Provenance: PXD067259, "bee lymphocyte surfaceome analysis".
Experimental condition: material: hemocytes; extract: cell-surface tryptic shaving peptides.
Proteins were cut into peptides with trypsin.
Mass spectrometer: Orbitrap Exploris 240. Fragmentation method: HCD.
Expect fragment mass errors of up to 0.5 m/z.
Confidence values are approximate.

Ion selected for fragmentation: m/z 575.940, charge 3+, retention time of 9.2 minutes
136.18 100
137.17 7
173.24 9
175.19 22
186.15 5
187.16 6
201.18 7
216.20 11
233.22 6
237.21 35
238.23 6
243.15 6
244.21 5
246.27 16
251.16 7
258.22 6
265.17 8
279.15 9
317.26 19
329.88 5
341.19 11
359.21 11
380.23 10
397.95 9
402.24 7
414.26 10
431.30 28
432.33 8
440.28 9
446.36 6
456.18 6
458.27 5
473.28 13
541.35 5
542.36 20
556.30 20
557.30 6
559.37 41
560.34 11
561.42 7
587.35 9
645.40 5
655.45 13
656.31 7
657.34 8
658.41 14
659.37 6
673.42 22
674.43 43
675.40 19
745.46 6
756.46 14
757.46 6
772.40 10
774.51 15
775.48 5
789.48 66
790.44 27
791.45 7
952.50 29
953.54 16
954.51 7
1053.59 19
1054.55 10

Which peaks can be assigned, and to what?
Y immonium: 136.18
y1: 175.19
b2: 216.20
b5^2+: 237.21
y2: 246.27
y3: 317.26
b4: 402.24
y4-NH3: 414.26
y4: 431.30
y4 isotope: 432.33
b5-NH3: 456.18
b5: 473.28
y5-NH3: 542.36
b6-H2O: 556.30
y5: 559.37
y5 isotope: 560.34
a7: 645.40
b7-H2O: 655.45
b7-H2O isotope: 656.31
y6-NH3: 657.34
b7: 673.42
y6: 674.43
y6 isotope: 675.40
y7-NH3: 772.40
b8: 774.51
b8 isotope: 775.48
y7: 789.48
y7 isotope: 790.44
y8: 952.50
y8 isotope: 953.54
y9: 1053.59
y9 isotope: 1054.55

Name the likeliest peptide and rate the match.
SKGEATVTYDDQNAAR 0.99

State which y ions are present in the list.
y1, y2, y3, y4, y5, y6, y7, y8 and y9.